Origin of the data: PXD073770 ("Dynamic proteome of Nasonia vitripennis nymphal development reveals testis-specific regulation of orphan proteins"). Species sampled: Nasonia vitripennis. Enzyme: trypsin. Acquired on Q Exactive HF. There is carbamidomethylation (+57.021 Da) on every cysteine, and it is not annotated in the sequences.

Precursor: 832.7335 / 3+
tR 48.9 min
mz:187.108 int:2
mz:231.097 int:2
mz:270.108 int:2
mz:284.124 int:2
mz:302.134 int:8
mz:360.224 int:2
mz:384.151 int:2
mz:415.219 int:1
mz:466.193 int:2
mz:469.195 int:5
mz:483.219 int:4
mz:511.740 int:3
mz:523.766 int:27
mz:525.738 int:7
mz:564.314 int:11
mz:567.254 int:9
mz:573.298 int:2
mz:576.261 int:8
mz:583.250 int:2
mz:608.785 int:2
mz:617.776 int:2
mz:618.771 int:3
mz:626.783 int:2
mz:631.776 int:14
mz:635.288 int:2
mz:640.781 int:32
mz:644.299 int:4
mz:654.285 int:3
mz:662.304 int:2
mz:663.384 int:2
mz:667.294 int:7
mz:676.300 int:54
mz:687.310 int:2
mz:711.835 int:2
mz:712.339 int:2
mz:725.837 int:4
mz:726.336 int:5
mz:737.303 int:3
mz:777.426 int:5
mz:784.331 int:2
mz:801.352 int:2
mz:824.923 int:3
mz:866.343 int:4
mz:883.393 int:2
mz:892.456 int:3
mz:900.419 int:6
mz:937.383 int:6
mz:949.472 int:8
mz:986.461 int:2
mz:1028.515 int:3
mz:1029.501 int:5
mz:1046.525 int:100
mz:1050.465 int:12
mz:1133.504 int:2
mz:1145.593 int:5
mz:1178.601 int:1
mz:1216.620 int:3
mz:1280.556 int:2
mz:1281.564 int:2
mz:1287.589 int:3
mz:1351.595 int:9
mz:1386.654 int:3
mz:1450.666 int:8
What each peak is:
m/z 360.224: y(3)
m/z 564.314: y(5)
m/z 663.384: y(6)
m/z 777.426: y(7)
m/z 892.456: y(8)
m/z 949.472: y(9)
m/z 1046.525: y(10)
m/z 523.766: y(10)^2
m/z 1145.593: y(11)
m/z 573.298: y(11)^2
m/z 187.108: b(2)
m/z 737.303: b(6)
m/z 866.343: b(7)
m/z 937.383: b(8)
m/z 469.195: b(8)^2
m/z 1050.465: b(9)
m/z 525.738: b(9)^2
m/z 576.261: b(10)^2
m/z 1280.556: b(11)
m/z 640.781: b(11)^2
m/z 1351.595: b(12)
m/z 676.300: b(12)^2
m/z 1450.666: b(13)
m/z 725.837: b(13)^2
m/z 1028.515: y(10)-H2O
m/z 1029.501: y(10)-NH3
m/z 1133.504: b(10)-H2O
m/z 567.254: b(10)-H2O^2
m/z 631.776: b(11)-H2O^2
m/z 1287.589: b(12)-CH4SO
m/z 667.294: b(12)-H2O^2
m/z 231.097: int. TE
m/z 270.108: int. PGD
m/z 284.124: int. TEA-H2O
m/z 302.134: int. TEA
m/z 384.151: int. PGDN
m/z 415.219: int. EALT
m/z 483.219: int. PGDNV
m/z 726.336: b(13)^2 isotope
m/z 1281.564: b(11) isotope
Interpretation: SVEM(+15.99)HHEALTEAVPGDNVGFNVK, 99%
Modifications: oxidation on M4 | Formula: C107H166N30O37S | Monoisotopic mass: 2495.1751 Da | Precursor error: +1.4 ppm | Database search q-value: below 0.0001 | Neutral mass: 2495.179 Da